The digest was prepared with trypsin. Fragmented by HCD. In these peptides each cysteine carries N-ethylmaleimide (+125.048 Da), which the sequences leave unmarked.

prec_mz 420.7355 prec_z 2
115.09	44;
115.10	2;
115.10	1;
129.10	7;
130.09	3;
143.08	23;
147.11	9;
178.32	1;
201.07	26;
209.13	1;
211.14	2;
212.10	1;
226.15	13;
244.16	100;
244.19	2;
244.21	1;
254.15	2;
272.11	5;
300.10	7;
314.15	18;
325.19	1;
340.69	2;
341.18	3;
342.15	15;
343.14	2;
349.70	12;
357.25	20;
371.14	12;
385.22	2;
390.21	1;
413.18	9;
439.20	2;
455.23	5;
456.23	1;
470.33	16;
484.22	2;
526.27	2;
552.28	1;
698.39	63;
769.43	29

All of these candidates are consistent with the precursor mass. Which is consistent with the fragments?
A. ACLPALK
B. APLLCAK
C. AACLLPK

C: AACLLPK. Count the b and y ions that match: 5 for A, 3 for B and 11 for C.

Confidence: very strong, 99%
Fragment annotation: a2 115.09 | y1-18 129.10 | y1-17 130.09 | b2 143.08 | y1 147.11 | int LP 211.14 | y2-18 226.15 | y2 244.16 | int AC-28 272.11 | int AC 300.10 | int CL-28 314.15 | y5-17^2 341.18 | int CL 342.15 | a3 343.14 | y5^2 349.70 | y3 357.25 | b3 371.14 | y6^2 385.22 | int ACL 413.18 | int CLL 455.23 | a4 456.23 | y4 470.33 | b4 484.22 | int ACLL 526.27 | int CLLP 552.28 | y5 698.39 | y6 769.43